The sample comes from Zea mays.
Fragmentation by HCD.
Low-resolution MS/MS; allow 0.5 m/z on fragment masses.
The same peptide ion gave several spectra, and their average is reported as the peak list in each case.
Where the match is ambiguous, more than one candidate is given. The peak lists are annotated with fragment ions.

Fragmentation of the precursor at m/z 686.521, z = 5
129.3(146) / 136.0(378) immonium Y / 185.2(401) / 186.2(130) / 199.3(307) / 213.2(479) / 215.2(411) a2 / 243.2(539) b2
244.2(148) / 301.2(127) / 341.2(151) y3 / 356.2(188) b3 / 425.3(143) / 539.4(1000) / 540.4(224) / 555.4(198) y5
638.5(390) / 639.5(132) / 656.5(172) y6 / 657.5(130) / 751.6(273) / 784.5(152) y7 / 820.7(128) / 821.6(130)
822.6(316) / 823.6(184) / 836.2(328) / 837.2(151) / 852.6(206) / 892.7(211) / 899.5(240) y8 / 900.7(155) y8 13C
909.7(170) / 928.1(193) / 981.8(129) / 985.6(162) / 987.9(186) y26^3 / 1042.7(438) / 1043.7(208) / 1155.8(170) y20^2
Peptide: LELINGGMC[+57.0215]MHDEAAVHYIDM[+15.9949]IDQTTLGHK (confidence 35%); LELINGGMC[+57.0215]M[+15.9949]HDEAAVHYIDMIDQTTLGHK (confidence 25%); LELINGGM[+15.9949]C[+57.0215]MHDEAAVHYIDMIDQTTLGHK (confidence 25%)